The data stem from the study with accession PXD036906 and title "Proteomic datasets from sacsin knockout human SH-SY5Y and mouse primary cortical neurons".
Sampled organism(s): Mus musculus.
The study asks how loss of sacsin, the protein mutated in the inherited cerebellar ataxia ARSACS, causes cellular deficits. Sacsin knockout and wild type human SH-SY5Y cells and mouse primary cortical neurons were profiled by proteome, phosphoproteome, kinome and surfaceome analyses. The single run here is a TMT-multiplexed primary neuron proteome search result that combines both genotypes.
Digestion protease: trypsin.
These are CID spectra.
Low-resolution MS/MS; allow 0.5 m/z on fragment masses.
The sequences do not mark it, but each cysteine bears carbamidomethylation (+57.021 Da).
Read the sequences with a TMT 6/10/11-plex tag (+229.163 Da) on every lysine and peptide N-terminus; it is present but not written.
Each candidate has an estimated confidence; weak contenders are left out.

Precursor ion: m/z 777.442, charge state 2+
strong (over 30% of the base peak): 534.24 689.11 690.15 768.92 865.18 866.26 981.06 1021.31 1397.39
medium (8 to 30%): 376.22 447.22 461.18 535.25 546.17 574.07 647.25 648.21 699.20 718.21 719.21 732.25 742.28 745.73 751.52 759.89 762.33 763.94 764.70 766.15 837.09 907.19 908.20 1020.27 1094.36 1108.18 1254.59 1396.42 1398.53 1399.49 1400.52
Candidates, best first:
1. ACIDFAISAK 99%
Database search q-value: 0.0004; Observed mass: 1552.869 Da; Residues the ladder does not order: A1-C2
Peak assignments: 376.22 = y1+; 447.22 = y2+; 461.18 = b2+; 534.24 = y3+; 546.17 = a3+; 574.07 = b3+; 647.25 = y4+; 648.21 = y4+ 13C; 689.11 = b4+; 718.21 = y5+; 865.18 = y6+; 907.19 = b6+; 1020.27 = b7+